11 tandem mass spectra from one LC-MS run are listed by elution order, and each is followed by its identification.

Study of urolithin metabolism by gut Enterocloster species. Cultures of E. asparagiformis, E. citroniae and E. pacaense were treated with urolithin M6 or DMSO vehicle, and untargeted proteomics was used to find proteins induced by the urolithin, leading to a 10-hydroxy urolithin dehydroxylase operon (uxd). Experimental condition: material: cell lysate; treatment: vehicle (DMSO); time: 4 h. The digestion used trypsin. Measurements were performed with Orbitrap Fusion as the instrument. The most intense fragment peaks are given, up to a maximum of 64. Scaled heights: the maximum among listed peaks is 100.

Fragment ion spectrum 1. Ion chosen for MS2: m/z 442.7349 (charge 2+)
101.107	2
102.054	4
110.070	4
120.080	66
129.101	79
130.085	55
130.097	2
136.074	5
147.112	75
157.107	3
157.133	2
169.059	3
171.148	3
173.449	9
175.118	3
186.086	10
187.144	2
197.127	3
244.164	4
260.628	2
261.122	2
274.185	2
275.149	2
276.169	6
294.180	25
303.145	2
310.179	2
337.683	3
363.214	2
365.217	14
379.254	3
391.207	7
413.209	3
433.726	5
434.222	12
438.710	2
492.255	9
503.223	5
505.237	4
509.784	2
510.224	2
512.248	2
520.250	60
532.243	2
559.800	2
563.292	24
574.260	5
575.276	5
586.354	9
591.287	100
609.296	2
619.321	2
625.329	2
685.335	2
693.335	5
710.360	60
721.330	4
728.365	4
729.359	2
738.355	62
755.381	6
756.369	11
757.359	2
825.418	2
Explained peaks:
147.112,y(1)+
294.180,y(2)+
365.217,y(3)+
728.365,y(6)+
391.207,b(3)+
520.250,b(4)+
260.628,b(4)++
591.287,b(5)+
738.355,b(6)+
129.101,y(1)-H2O+
130.085,y(1)-NH3+
276.169,y(2)-H2O+
303.145,b(2)-NH3+
503.223,b(4)-NH3+
574.260,b(5)-NH3+
721.330,b(6)-NH3+
363.214,a(3)+
492.255,a(4)+
563.292,a(5)+
710.360,a(6)+
433.726,p-H2O++
434.222,p-NH3++
101.107,immonium K
102.054,immonium E
120.080,immonium F
136.074,immonium Y
Putative IDs:
#1 RYAEAFK (99%)
Modifications: none
Elemental formula: C41H61N11O11
Calculated mass: 883.4552 Da
Matched intensity: 84%
Bond coverage: 5 of 6
Precursor neutral mass: 883.455 Da

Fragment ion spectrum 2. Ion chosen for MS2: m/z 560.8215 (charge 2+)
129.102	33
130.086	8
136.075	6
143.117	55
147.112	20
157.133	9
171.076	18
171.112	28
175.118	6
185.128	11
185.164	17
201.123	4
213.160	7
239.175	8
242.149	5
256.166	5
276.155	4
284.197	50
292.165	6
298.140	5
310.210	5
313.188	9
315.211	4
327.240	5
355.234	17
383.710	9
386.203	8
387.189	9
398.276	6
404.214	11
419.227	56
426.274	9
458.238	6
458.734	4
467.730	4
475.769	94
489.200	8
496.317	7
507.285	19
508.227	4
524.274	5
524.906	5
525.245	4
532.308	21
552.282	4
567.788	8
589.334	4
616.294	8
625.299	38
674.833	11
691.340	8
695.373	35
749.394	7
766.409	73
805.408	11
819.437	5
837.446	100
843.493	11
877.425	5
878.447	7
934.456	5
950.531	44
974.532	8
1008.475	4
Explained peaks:
147.112,y(1)+
276.155,y(2)+
404.214,y(3)+
532.308,y(4)+
695.373,y(5)+
766.409,y(6)+
383.710,y(6)++
837.446,y(7)+
419.227,y(7)++
950.531,y(8)+
475.769,y(8)++
171.112,b(2)+
284.197,b(3)+
355.234,b(4)+
426.274,b(5)+
589.334,b(6)+
974.532,b(9)+
129.102,y(1)-H2O+
130.086,y(1)-NH3+
386.203,y(3)-H2O+
387.189,y(3)-NH3+
819.437,y(7)-H2O+
143.117,a(2)+
327.240,a(4)+
398.276,a(5)+
157.133,int. IA-CO
185.128,int. IA
256.166,int. IAA
292.165,int. YK
136.075,immonium Y
Putative IDs:
#1 GIIAAYKQEK (99%)
Modifications: none
Elemental formula: C51H85N13O15
Calculated mass: 1119.6288 Da
Matched intensity: 73%
Bond coverage: 8 of 9
Precursor neutral mass: 1119.628 Da

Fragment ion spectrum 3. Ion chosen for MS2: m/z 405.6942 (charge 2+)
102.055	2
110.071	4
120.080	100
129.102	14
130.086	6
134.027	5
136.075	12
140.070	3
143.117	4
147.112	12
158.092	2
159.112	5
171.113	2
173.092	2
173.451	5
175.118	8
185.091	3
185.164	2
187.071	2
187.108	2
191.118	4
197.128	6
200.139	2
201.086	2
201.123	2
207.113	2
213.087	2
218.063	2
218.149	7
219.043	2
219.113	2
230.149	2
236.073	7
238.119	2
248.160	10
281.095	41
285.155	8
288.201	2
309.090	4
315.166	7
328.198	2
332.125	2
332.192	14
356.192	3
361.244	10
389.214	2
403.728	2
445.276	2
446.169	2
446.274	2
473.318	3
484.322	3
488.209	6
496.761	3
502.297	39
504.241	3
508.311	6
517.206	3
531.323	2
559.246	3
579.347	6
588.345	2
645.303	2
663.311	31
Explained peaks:
147.112,y(1)+
218.149,y(2)+
332.192,y(3)+
445.276,y(4)+
502.297,y(5)+
663.311,y(6)+
309.090,b(2)+
129.102,y(1)-H2O+
130.086,y(1)-NH3+
200.139,y(2)-H2O+
201.123,y(2)-NH3+
315.166,y(3)-NH3+
281.095,a(2)+
143.117,int. GI-CO
171.113,int. GI
219.043,int. C[+58.0055]G
285.155,int. GIN
332.125,int. C[+58.0055]GI
356.192,int. GINA
446.169,int. C[+58.0055]GIN
120.080,immonium F
Putative IDs:
#1 FC[+58.0055]GINAK (90%)
Precursor neutral mass: 809.374 Da

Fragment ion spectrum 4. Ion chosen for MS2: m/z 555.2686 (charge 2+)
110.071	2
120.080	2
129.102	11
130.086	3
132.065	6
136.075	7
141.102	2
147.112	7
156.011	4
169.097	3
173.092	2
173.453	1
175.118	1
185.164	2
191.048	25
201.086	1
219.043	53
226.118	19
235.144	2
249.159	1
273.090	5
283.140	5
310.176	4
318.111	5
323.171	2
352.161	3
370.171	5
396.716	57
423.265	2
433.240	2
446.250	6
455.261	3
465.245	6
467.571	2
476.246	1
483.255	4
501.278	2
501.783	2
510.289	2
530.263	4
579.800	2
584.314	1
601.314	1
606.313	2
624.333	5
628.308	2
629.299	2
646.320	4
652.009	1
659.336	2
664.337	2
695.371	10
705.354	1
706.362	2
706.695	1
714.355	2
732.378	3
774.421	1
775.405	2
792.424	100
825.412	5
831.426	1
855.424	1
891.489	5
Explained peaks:
147.112,y(1)+
310.176,y(2)+
510.289,y(4)+
624.333,y(5)+
695.371,y(6)+
792.424,y(7)+
396.716,y(7)++
891.489,y(8)+
446.250,y(8)++
219.043,b(2)+
318.111,b(3)+
129.102,y(1)-H2O+
130.086,y(1)-NH3+
191.048,a(2)+
141.102,int. PA-CO
169.097,int. PA
283.140,int. PAN
370.171,int. PANS
483.255,int. PANSI
646.320,int. PANSIY
136.075,immonium Y
Putative IDs:
#1 GC[+58.0055]VPANSIYK (90%)
Precursor neutral mass: 1108.523 Da

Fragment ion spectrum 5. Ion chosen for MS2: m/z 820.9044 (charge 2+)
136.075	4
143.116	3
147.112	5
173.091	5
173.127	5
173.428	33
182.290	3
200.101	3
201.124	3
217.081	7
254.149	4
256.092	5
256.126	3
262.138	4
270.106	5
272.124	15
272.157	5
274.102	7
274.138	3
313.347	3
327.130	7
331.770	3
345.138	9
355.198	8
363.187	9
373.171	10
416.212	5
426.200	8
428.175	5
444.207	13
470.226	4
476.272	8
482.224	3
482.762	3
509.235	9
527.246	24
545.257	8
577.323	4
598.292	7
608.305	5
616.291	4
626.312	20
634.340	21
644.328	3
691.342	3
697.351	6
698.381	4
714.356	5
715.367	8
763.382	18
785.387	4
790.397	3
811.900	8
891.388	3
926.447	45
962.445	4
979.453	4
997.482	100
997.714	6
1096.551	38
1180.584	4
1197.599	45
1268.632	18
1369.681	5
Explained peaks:
147.112,y(1)+
262.138,y(2)+
363.187,y(3)+
476.272,y(4)+
577.323,y(5)+
634.340,y(6)+
763.382,y(7)+
926.447,y(8)+
997.482,y(9)+
1096.551,y(10)+
1197.599,y(11)+
1268.632,y(12)+
1369.681,y(13)+
272.124,b(3)+
373.171,b(4)+
444.207,b(5)+
545.257,b(6)+
644.328,b(7)+
715.367,b(8)+
1180.584,y(11)-NH3+
426.200,b(5)-H2O+
527.246,b(6)-H2O+
626.312,b(7)-H2O+
697.351,b(8)-H2O+
416.212,a(5)+
811.900,p-H2O++
173.091,int. TA
173.127,int. TV-CO
201.124,int. TV
217.081,int. DT
256.092,int. GDT-H2O
274.102,int. GDT
274.138,int. TAT
345.138,int. GDTA
136.075,immonium Y
Putative IDs:
#1 VGDTATVAYEGTLTDK (99%)
Modifications: none
Elemental formula: C70H113N17O28
Calculated mass: 1639.7941 Da
Matched intensity: 76%
Bond coverage: 13 of 15
Precursor neutral mass: 1639.794 Da

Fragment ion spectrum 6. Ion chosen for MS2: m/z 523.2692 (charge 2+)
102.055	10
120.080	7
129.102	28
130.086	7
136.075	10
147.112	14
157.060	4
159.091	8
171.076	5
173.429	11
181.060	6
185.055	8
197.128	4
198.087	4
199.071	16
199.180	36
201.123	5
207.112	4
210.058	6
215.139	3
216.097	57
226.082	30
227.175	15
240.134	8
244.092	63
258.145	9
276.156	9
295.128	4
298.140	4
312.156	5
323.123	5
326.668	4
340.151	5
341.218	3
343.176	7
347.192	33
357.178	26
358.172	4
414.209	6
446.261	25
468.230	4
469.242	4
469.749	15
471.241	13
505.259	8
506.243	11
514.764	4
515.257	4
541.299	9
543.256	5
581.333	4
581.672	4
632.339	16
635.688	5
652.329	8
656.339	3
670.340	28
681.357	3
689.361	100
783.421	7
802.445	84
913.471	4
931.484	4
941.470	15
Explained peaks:
147.112,y(1)+
276.156,y(2)+
347.192,y(3)+
446.261,y(4)+
632.339,y(5)+
689.361,y(6)+
802.445,y(7)+
931.484,y(8)+
244.092,b(2)+
357.178,b(3)+
129.102,y(1)-H2O+
130.086,y(1)-NH3+
258.145,y(2)-H2O+
913.471,y(8)-H2O+
226.082,b(2)-H2O+
340.151,b(3)-NH3+
216.097,a(2)+
343.176,int. GWV
102.055,immonium E
159.091,immonium W
Putative IDs:
#1 NELGWVAEK (99%)
Modifications: none
Elemental formula: C47H72N12O15
Calculated mass: 1044.5240 Da
Matched intensity: 61%
Bond coverage: 8 of 8
Precursor neutral mass: 1044.524 Da

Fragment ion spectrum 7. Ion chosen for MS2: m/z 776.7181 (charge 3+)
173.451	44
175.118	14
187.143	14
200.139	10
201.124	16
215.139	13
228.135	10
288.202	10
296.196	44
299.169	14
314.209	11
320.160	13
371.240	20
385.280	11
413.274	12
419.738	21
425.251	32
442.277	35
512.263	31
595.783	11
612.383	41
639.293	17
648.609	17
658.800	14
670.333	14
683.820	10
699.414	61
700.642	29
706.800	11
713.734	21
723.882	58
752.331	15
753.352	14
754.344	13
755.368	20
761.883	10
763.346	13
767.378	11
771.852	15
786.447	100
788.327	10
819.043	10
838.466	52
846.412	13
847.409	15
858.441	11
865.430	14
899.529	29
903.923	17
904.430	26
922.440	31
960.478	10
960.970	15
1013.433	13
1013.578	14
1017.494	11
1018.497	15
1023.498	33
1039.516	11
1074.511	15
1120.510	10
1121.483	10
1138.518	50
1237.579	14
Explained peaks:
175.118,y(1)+
371.240,y(3)+
442.277,y(4)+
612.383,y(6)+
699.414,y(7)+
786.447,y(8)+
899.529,y(9)+
1013.578,y(10)+
670.333,y(19)+++
320.160,b(3)+
771.852,b(14)++
425.251,y(4)-NH3+
706.800,b(13)-NH3++
763.346,b(14)-NH3++
Putative IDs:
#1 GVYVAHC[+58.0055]PQSNTNLSSGIAPVR (90%)
Precursor neutral mass: 2327.132 Da

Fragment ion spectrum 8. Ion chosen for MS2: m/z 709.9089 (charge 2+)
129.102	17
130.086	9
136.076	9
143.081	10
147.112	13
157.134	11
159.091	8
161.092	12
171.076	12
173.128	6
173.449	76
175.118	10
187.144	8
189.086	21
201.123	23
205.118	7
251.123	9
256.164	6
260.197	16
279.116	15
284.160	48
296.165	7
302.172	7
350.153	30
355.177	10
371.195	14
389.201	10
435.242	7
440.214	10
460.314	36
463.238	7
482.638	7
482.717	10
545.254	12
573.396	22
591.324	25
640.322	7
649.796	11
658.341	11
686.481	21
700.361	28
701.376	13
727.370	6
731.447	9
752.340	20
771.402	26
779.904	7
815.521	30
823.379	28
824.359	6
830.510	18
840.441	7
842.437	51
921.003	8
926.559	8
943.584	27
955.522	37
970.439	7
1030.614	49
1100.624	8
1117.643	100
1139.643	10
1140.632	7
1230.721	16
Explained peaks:
147.112,y(1)+
260.197,y(2)+
460.314,y(4)+
573.396,y(5)+
686.481,y(6)+
815.521,y(7)+
943.584,y(8)+
1030.614,y(9)+
1117.643,y(10)+
1230.721,y(11)+
189.086,b(2)+
302.172,b(3)+
389.201,b(4)+
129.102,y(1)-H2O+
130.086,y(1)-NH3+
926.559,y(8)-NH3+
1100.624,y(10)-NH3+
171.076,b(2)-H2O+
284.160,b(3)-H2O+
371.195,b(4)-H2O+
161.092,a(2)+
173.128,int. IS-CO
201.123,int. IS
Putative IDs:
#1 STISSQEIISIIK (99%)
Modifications: none
Elemental formula: C62H111N15O22
Calculated mass: 1417.8028 Da
Matched intensity: 46%
Bond coverage: 10 of 12
Precursor neutral mass: 1417.803 Da
Probably mixed in: FMAIIAAPEGLER, charge 2, m/z 709.38; its peaks: y(1)+ 175.118, b(2)+ 279.116, b(3)+ 350.153, b(4)+ 463.238, y(6)+ 700.361, y(7)+ 771.402, y(8)+ 842.437, y(9)+ 955.522, y(11)+ 1139.643

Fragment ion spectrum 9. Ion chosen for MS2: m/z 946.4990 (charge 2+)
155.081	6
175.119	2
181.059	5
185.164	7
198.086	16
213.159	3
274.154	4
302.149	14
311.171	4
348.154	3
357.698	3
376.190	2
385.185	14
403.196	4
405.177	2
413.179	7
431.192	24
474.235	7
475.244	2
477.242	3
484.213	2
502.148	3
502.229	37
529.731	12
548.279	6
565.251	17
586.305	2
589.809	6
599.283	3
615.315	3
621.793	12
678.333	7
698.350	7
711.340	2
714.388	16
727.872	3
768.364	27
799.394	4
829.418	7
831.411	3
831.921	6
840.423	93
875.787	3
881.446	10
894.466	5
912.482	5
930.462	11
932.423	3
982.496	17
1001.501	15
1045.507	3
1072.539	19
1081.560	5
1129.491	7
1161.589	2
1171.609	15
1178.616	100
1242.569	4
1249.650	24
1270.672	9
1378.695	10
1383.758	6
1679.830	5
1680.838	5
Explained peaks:
175.119,y(1)+
376.190,y(3)+
477.242,y(4)+
548.279,y(5)+
711.340,y(6)+
768.364,y(7)+
881.446,y(8)+
982.496,y(9)+
1081.560,y(10)+
1178.616,y(11)+
589.809,y(11)++
1249.650,y(12)+
1378.695,y(13)+
1679.830,y(16)+
840.423,y(16)++
213.159,b(2)+
714.388,b(7)+
1161.589,y(11)-NH3+
831.411,y(16)-H2O++
185.164,a(2)+
155.081,int. PG
302.149,int. PGF
348.154,int. FEA
405.177,int. GFEA
431.192,int. PGFE
502.229,int. PGFEA
599.283,int. PGFEAP
1680.838,y(16)+ 13C
Putative IDs:
#1 LVPGFEAPVTIGYATSNR (99%)
Modifications: none
Elemental formula: C86H134N22O26
Calculated mass: 1890.9840 Da
Matched intensity: 63%
Bond coverage: 13 of 17
Precursor neutral mass: 1890.983 Da

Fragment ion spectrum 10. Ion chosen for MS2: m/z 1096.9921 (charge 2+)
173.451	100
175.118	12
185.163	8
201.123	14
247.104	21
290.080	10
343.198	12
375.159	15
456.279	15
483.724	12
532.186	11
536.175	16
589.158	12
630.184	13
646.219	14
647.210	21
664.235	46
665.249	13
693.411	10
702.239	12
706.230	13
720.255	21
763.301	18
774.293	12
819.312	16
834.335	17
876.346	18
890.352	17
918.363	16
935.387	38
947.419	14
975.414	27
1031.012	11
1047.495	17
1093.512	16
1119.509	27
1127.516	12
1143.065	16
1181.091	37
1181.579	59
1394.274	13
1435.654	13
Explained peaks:
247.104,y(2)+
375.159,y(3)+
536.175,y(4)+
664.235,y(5)+
763.301,y(6)+
834.335,y(7)+
935.387,y(8)+
1119.509,y(10)+
720.255,b(7)+
819.312,b(8)+
876.346,b(9)+
975.414,b(10)+
647.210,y(5)-NH3+
918.363,y(8)-NH3+
589.158,b(6)-H2O+
702.239,b(7)-H2O+
1127.516,b(12)-H2O+
947.419,a(10)+
290.080,int. QC[+58.0055]
Putative IDs:
#1 GC[+58.0055]SADDIVGVVAITAVQC[+58.0055]QNN (90%)
Precursor neutral mass: 2191.970 Da

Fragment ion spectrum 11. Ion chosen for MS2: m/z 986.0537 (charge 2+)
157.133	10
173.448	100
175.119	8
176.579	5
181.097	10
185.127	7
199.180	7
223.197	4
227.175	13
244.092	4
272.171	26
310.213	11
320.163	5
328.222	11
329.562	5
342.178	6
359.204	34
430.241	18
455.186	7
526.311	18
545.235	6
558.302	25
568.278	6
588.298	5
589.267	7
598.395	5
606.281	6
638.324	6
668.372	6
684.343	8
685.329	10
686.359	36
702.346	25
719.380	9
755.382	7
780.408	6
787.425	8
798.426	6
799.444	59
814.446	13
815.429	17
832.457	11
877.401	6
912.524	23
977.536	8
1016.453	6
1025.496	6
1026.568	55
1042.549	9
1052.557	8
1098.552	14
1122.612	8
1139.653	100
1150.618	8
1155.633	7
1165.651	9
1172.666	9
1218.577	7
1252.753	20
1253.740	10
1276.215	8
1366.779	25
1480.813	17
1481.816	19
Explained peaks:
175.119,y(1)+
272.171,y(2)+
359.204,y(3)+
430.241,y(4)+
558.302,y(5)+
686.359,y(6)+
799.444,y(7)+
912.524,y(8)+
1026.568,y(9)+
1139.653,y(10)+
1252.753,y(11)+
1366.779,y(12)+
1480.813,y(13)+
227.175,b(2)+
328.222,b(3)+
719.380,b(6)+
832.457,b(7)+
1172.666,b(10)+
342.178,y(3)-NH3+
1122.612,y(10)-NH3+
310.213,b(3)-H2O+
588.298,b(5)-NH3+
702.346,b(6)-NH3+
814.446,b(7)-H2O+
815.429,b(7)-NH3+
1042.549,b(9)-NH3+
1155.633,b(10)-NH3+
199.180,a(2)+
977.536,p-NH3++
1481.816,y(13)+ 13C
Putative IDs:
#1 LLTYNNILNILQQASPR (99%)
Modifications: none
Elemental formula: C88H147N25O26
Calculated mass: 1970.0949 Da
Matched intensity: 65%
Bond coverage: 15 of 16
Precursor neutral mass: 1970.093 Da